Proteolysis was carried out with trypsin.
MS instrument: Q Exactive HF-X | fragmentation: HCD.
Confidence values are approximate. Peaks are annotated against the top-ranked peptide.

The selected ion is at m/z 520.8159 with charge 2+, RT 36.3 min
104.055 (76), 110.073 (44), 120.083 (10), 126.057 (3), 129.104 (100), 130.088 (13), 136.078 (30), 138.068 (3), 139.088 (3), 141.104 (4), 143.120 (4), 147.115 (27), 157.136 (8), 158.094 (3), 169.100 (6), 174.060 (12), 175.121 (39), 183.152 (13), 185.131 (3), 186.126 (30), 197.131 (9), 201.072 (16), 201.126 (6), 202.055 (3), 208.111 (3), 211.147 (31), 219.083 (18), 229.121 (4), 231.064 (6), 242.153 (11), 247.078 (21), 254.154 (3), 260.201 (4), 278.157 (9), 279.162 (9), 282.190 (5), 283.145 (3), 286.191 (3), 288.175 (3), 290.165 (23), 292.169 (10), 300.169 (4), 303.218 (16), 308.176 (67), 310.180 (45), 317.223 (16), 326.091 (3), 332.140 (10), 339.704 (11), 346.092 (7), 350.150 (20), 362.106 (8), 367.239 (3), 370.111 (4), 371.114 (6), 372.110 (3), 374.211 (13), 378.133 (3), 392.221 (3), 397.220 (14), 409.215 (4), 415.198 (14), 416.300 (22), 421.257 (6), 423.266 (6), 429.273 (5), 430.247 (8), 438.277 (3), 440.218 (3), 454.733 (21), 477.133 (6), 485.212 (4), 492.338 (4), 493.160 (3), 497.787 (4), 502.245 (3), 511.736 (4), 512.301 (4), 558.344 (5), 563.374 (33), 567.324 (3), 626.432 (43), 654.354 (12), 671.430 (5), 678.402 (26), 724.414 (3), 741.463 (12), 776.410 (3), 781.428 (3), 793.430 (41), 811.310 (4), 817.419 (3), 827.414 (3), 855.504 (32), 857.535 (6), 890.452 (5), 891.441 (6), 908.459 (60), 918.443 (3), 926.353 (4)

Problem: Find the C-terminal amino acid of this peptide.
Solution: K, lysine.

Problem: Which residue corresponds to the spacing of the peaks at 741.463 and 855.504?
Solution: With a residue mass of 114.043, asparagine (N) matches the gap of 114.041.

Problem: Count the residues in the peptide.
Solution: 10 residues long.

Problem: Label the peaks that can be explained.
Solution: 147.115 -> y(1), 260.201 -> y(2), 317.223 -> y(3), 626.432 -> y(6), 741.463 -> y(7), 855.504 -> y(8), 186.126 -> b(2), 300.169 -> b(3), 415.198 -> b(4), 724.414 -> b(7), 781.428 -> b(8), 129.104 -> y(1)-18, 130.088 -> y(1)-17, 169.100 -> b(2)-17, 283.145 -> b(3)-17, 512.301 -> p-17^2

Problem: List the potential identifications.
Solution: GKNDPLVGLK, very high
Likely also present: MDDDFIKR/2 at m/z 520.25, with 175.121 -> y(1), 247.078 -> b(2), 303.218 -> y(2), 362.106 -> b(3), 416.300 -> y(3), 477.133 -> b(4), 563.374 -> y(4), 678.402 -> y(5), 793.430 -> y(6), 908.459 -> y(7)